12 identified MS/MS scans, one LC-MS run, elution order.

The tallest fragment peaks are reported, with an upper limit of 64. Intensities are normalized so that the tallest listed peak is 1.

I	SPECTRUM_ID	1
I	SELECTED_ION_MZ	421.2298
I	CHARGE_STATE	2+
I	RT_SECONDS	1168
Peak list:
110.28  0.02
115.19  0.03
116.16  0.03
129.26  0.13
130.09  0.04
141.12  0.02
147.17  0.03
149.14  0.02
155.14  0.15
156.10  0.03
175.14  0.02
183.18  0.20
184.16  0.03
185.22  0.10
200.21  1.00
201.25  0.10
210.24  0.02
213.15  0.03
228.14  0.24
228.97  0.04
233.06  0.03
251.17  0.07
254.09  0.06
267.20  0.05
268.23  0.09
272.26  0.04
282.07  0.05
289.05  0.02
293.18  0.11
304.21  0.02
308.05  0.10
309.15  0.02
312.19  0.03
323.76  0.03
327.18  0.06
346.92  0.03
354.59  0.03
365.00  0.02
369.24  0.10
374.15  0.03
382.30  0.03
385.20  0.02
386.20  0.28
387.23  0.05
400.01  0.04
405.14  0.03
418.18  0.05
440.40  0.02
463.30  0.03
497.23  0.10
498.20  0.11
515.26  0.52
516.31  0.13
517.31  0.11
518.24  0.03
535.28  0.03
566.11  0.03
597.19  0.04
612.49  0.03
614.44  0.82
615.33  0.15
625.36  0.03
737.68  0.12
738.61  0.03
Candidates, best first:
- NLVENRP - near certain, 99%
PTMs: none
Backbone bonds with an ion: 5 of 6
Protein: DUF2948 family protein (BK022_14920, A0A1S1P4K1)
Observed mass: 840.445 Da
Ion assignments:
- 116.16: y1
- 200.21: a2
- 228.14: b2
- 272.26: y2
- 327.18: b3
- 369.24: y3-NH3
- 386.20: y3
- 387.23: y3 iso1
- 497.23: y4-H2O
- 498.20: y4-NH3
- 515.26: y4
- 516.31: y4 iso1
- 614.44: y5
- 615.33: y5 iso1

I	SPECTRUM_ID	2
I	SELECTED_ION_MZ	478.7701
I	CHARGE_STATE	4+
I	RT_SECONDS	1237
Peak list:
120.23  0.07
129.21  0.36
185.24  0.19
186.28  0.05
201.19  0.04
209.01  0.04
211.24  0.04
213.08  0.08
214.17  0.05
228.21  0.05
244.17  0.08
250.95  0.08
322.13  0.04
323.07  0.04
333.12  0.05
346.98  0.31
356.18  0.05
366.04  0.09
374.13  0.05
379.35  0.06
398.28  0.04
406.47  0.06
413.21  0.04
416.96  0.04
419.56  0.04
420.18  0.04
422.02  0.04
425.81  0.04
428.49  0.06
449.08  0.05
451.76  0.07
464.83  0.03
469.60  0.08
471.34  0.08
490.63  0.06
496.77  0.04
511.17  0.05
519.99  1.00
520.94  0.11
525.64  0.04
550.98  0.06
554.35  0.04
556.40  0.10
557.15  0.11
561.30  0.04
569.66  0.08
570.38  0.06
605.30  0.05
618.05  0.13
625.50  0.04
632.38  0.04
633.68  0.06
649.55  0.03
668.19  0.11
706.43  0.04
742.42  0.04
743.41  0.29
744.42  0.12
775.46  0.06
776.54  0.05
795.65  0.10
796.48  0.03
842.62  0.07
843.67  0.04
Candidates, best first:
- VKQFGSQVPMKRPGQPK - near certain, 99%
PTMs: none
Backbone bonds with an ion: 7 of 16
Observed mass: 1911.051 Da
Ion assignments:
- 120.23: imm(F)
- 129.21: y1-H2O
- 228.21: b2
- 244.17: y2
- 346.98: y9^3+
- 356.18: b3
- 471.34: y8^2+
- 519.99: y9^2+
- 557.15: b15^3+
- 668.19: y12-H2O^2+ or y12-NH3^2+
- 742.42: b13^2+
- 775.46: b7

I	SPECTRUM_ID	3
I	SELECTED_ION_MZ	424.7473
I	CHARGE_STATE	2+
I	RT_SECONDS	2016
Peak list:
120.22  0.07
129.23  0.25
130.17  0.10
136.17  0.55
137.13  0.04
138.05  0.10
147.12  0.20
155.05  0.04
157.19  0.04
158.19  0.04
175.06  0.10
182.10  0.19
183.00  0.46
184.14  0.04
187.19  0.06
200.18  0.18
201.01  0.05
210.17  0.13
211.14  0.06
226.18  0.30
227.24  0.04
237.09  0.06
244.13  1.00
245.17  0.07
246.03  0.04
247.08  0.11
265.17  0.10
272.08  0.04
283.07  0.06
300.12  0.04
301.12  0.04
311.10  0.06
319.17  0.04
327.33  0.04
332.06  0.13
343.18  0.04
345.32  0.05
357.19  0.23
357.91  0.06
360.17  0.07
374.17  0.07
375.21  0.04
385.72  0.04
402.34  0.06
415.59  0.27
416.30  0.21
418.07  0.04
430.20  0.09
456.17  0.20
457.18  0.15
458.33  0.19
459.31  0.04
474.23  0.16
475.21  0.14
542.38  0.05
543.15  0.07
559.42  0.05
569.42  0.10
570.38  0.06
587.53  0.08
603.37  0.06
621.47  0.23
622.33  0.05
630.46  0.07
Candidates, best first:
- QVYTLPK - near certain, 99%
PTMs: none
Backbone bonds with an ion: 5 of 6
Protein: Adenosylhomocysteinase (ahcY, A9VYP7)
Observed mass: 847.480 Da
Ion assignments:
- 136.17: imm(Y)
- 147.12: y1
- 200.18: a2
- 210.17: b2-H2O
- 226.18: y2-H2O
- 244.13: y2
- 357.19: y3
- 374.17: b3-NH3
- 458.33: y4
- 459.31: y4 iso1
- 474.23: b4-H2O
- 603.37: y5-H2O
- 621.47: y5
- 622.33: y5 iso1

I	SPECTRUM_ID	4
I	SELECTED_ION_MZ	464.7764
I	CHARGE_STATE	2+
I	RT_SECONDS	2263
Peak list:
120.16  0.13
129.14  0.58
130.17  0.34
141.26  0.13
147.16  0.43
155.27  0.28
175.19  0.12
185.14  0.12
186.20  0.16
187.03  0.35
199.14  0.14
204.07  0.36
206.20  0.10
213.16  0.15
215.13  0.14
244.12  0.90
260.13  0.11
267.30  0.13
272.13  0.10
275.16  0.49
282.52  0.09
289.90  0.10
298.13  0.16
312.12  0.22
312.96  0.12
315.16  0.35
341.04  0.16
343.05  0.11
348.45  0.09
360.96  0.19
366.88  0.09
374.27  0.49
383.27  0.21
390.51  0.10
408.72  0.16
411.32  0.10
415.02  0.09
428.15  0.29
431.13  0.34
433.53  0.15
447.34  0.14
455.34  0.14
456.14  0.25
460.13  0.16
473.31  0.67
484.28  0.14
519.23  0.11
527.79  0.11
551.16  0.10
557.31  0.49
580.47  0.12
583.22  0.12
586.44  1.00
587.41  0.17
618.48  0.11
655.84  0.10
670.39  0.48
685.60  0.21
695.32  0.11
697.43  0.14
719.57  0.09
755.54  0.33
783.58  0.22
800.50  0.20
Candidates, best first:
- AGDVLVVAGK - near certain, 99%
PTMs: none
Backbone bonds with an ion: 8 of 9
Protein: UDP-N-acetylmuramoyl-L-alanyl-D-glutamate--2,6-diaminopimelate ligase (murE, A0AAX3WGY6)
Observed mass: 927.538 Da
Ion assignments:
- 129.14: b2
- 147.16: y1
- 186.20: y2-H2O
- 204.07: y2
- 244.12: b3
- 275.16: y3
- 315.16: a4
- 374.27: y4
- 473.31: y5
- 586.44: y6
- 587.41: y6 iso1
- 685.60: y7
- 800.50: y8

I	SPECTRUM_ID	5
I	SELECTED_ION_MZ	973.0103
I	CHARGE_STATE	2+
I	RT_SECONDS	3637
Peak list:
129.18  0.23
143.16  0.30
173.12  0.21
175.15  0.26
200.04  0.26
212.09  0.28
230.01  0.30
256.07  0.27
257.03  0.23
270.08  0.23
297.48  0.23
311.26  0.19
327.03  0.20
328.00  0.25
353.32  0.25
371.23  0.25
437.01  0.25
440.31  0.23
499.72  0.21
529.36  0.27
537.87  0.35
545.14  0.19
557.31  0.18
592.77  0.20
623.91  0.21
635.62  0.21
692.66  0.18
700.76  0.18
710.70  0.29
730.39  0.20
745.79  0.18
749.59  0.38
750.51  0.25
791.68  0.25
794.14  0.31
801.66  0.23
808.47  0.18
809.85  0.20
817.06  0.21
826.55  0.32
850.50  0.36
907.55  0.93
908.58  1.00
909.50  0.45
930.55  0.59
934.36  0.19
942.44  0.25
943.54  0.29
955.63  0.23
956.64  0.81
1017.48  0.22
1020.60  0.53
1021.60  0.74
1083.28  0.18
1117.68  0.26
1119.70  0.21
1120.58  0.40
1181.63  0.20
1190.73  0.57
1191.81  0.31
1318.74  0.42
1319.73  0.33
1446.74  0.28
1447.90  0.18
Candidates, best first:
- AVVTQQGAAVLGTGGPTFDR - near certain, 99%
PTMs: none
Backbone bonds with an ion: 10 of 19
Protein: Uncharacterized protein (Mchl_5015, B7KTG0)
Observed mass: 1944.006 Da
Ion assignments:
- 143.16: a2
- 175.15: y1
- 353.32: b4-H2O
- 371.23: b4
- 749.59: y7
- 808.47: b9-H2O
- 826.55: b9
- 850.50: y8
- 907.55: y9
- 908.58: b10-NH3
- 909.50: b10-NH3 iso1
- 1020.60: y10
- 1119.70: y11
- 1190.73: y12
- 1191.81: y12 iso1
- 1318.74: y14
- 1319.73: y14 iso1
- 1446.74: y15
- 1447.90: y15 iso1

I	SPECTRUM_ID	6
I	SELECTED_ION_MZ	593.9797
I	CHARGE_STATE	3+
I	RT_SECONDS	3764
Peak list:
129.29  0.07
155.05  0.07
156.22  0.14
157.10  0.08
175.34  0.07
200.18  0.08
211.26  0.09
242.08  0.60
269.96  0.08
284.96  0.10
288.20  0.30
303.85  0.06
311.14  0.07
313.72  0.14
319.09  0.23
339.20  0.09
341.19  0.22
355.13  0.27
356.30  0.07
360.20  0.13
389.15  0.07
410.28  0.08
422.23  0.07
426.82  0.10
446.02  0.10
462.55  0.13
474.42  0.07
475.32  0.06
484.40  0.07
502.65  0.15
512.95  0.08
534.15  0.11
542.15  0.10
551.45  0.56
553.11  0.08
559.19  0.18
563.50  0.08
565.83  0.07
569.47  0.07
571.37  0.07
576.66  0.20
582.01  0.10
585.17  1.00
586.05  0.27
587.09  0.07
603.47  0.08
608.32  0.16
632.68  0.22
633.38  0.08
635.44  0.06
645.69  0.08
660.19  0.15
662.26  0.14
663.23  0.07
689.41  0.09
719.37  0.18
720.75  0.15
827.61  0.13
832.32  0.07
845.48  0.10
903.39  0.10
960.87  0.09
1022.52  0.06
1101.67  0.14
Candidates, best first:
- IQVPIGAPGDQTEADLR - near certain, 99%
PTMs: none
Backbone bonds with an ion: 8 of 16
Observed mass: 1778.917 Da
Ion assignments:
- 242.08: b2
- 288.20: y2
- 341.19: b3
- 410.28: a4
- 502.65: y9^2+
- 551.45: y10^2+
- 608.32: b6
- 689.41: b14^2+
- 720.75: y14^2+
- 832.32: y7

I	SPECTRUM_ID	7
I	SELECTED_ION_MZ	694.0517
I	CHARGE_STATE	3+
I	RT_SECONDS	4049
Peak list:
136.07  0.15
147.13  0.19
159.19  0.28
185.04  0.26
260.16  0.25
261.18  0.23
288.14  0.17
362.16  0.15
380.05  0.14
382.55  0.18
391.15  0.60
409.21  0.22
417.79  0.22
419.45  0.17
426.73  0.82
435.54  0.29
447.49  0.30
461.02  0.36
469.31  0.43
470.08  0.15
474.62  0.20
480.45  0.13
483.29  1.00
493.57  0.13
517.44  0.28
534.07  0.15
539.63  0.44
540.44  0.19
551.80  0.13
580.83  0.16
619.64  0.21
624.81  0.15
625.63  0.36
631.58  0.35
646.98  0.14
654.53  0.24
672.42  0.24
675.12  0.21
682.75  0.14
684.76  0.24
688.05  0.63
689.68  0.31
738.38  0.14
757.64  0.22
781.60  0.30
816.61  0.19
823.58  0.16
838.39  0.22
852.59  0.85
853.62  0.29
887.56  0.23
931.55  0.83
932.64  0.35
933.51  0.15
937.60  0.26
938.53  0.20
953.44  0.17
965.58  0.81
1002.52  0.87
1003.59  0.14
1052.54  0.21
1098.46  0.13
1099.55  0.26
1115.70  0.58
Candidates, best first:
- APVRDAAGNILADGDAVTLIK - near certain, 99%
PTMs: none
Backbone bonds with an ion: 8 of 20
Observed mass: 2079.133 Da
Ion assignments:
- 147.13: y1
- 260.16: y2
- 426.73: b9^2+
- 483.29: b10^2+
- 539.63: b11^2+ or b5
- 688.05: p-H2O^3+
- 738.38: b8
- 816.61: y8
- 852.59: b9
- 853.62: b9 iso1
- 931.55: y9
- 932.64: y9 iso1
- 965.58: b10
- 1002.52: y10
- 1003.59: y10 iso1
- 1115.70: y11

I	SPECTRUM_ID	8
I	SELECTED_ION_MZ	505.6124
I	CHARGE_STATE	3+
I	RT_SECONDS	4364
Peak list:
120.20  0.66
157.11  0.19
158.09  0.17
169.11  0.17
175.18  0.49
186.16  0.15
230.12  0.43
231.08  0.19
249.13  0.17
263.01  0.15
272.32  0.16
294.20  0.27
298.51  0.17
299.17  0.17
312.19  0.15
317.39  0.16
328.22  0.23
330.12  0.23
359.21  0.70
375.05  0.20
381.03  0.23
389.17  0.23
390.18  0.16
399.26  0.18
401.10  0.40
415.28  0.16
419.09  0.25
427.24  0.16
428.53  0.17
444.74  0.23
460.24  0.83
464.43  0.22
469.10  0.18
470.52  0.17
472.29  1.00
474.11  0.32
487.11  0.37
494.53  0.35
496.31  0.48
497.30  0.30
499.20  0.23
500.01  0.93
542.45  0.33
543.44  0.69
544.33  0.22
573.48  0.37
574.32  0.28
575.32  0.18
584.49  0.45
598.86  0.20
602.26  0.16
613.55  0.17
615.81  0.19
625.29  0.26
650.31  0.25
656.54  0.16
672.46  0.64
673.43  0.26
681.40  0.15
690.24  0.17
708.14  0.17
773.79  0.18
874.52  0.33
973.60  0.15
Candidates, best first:
- FTVPPVSDEALIAR - near certain, 99%
PTMs: none
Backbone bonds with an ion: 9 of 13
Observed mass: 1513.815 Da
Ion assignments:
- 120.20: imm(F)
- 157.11: y1-H2O
- 175.18: y1
- 249.13: b2
- 359.21: y3
- 427.24: b4-H2O
- 472.29: y4
- 487.11: b9^2+ or y9^2+
- 500.01: p-H2O^3+
- 542.45: b5
- 543.44: y5
- 544.33: y5 iso1
- 584.49: y11^2+
- 672.46: y6
- 673.43: y6 iso1
- 874.52: y8
- 973.60: y9

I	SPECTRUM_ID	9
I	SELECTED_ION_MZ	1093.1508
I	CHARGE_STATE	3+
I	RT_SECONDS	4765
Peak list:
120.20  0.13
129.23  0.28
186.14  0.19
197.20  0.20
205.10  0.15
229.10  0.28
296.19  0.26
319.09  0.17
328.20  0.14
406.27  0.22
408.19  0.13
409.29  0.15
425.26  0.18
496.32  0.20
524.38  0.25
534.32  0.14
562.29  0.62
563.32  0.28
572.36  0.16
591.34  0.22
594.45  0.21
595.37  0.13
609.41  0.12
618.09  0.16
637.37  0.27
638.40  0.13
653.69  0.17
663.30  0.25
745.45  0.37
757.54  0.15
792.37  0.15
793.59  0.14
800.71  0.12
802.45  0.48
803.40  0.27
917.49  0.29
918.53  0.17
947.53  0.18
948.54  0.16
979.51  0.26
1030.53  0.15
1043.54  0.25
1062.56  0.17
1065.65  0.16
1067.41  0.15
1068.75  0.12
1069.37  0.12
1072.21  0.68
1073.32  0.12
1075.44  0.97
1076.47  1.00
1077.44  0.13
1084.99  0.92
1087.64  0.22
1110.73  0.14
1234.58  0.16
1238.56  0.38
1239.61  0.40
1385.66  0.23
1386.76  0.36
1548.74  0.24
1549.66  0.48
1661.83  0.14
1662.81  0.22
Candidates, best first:
- SGPPSQASEAGNDLGGDFGDLAGM(ox)LDGPGGGASGSR - very likely, 90%
PTMs: oxidation on M24
Backbone bonds with an ion: 10 of 35
Observed mass: 3276.431 Da
Ion assignments:
- 120.20: imm(F)
- 296.19: y7^2+
- 319.09: y3
- 406.27: y4
- 408.19: b5-H2O
- 534.32: y6
- 591.34: y7
- 618.09: y14^2+
- 653.69: y15^2+
- 745.45: y9
- 802.45: y10
- 803.40: y10 iso1
- 917.49: y11
- 918.53: y11 iso1
- 1030.53: y12
- 1065.65: b12-H2O
- 1234.58: y14
- 1238.56: b26^2+

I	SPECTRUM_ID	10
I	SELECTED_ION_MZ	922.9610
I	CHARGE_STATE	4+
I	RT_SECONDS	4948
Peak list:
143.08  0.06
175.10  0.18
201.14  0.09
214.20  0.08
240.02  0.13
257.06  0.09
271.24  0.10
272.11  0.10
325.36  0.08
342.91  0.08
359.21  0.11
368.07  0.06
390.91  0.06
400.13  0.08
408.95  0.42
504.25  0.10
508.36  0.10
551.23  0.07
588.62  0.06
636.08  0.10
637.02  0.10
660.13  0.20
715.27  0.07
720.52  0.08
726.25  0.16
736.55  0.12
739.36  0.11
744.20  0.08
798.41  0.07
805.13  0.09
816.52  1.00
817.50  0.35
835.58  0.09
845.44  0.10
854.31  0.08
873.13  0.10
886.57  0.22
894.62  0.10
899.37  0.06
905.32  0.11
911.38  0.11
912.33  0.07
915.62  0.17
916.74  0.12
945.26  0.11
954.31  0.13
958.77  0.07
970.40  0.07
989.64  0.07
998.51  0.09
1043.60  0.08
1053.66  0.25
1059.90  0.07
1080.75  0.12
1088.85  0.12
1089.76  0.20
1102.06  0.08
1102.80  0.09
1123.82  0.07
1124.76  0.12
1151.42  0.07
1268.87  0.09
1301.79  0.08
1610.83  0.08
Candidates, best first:
- VGDVFSETFPSRAEALQAAQAAAAEQQVPGSTEGIR - very likely, 90%
PTMs: none
Backbone bonds with an ion: 8 of 35
Observed mass: 3687.815 Da
Ion assignments:
- 175.10: y1
- 271.24: y2-NH3
- 272.11: b3
- 408.95: y8^2+
- 798.41: y8-H2O
- 816.52: y8
- 817.50: y8 iso1
- 835.58: b8
- 854.31: b16^2+
- 915.62: y9
- 916.74: y9 iso1
- 1043.60: y10
- 1088.85: b21^2+

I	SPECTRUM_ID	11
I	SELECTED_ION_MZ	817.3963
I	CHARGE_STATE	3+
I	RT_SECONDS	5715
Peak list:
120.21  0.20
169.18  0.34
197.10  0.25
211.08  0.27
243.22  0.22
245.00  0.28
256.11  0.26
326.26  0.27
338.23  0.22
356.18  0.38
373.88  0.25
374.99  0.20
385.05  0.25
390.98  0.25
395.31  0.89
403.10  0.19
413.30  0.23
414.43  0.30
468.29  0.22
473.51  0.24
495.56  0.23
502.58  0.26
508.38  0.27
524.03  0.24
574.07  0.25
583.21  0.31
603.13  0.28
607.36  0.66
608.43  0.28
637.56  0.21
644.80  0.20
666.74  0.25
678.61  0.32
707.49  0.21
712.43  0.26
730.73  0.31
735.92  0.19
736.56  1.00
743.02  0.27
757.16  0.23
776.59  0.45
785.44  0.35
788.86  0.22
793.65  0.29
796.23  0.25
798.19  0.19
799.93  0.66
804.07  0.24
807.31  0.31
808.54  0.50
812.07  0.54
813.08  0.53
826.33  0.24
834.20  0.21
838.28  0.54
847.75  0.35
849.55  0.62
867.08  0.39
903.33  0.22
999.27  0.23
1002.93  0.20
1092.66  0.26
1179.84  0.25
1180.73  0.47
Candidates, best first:
- GTDEEPFPVEGLSGGEIEVLGYR - very likely, 90%
PTMs: none
Backbone bonds with an ion: 10 of 22
Observed mass: 2449.167 Da
Ion assignments:
- 120.21: imm(F)
- 256.11: b3-H2O
- 338.23: y2
- 395.31: y3
- 403.10: b4
- 508.38: y4
- 607.36: y5
- 608.43: y5 iso1
- 736.56: y6
- 776.59: b7
- 838.28: y16^2+
- 849.55: y7
- 1092.66: y10
- 1179.84: y11

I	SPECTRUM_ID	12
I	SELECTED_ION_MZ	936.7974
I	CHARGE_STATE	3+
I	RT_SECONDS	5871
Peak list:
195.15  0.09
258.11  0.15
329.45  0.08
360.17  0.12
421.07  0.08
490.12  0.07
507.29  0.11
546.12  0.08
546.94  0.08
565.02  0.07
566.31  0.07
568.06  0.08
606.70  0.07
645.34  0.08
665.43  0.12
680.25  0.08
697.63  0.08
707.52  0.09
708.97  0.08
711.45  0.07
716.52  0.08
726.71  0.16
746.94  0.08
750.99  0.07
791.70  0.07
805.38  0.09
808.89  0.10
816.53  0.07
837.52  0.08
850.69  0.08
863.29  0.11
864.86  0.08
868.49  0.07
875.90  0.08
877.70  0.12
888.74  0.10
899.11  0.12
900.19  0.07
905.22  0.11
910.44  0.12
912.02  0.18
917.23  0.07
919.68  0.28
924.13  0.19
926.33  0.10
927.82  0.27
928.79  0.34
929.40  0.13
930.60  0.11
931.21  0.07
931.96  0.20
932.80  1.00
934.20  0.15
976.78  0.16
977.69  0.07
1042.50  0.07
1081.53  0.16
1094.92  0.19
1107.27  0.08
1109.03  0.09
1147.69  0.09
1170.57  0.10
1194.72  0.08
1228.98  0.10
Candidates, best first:
- AWYAIAERDAPGLTVIDDWSAFGQR - very likely, 90%
PTMs: none
Backbone bonds with an ion: 8 of 24
Observed mass: 2807.370 Da
Ion assignments:
- 258.11: b2
- 360.17: y3
- 421.07: b3
- 507.29: y4
- 665.43: y6
- 805.38: b7
- 864.86: b16^2+
- 1081.53: y9
- 1147.69: b10

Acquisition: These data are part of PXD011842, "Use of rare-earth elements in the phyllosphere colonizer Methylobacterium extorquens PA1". The sample is from Methylorubrum extorquens PA1. Cells lysed in 8 M urea by sonication, reduced with TCEP, alkylated with iodoacetamide, trypsin-digested, C18-desalted; nanoLC on a 50 cm EASY-Spray C18 column, Orbitrap Fusion DDA top-speed with HCD and ion-trap MS2. Conditions of this sample: strain: PA1; material: bacterial cells; setting: in planta (Arabidopsis thaliana phyllosphere). Enzymatic digestion was performed using trypsin. Spectra from Orbitrap Fusion, fragmentation method HCD. Fragment m/z values are accurate only to about 0.5.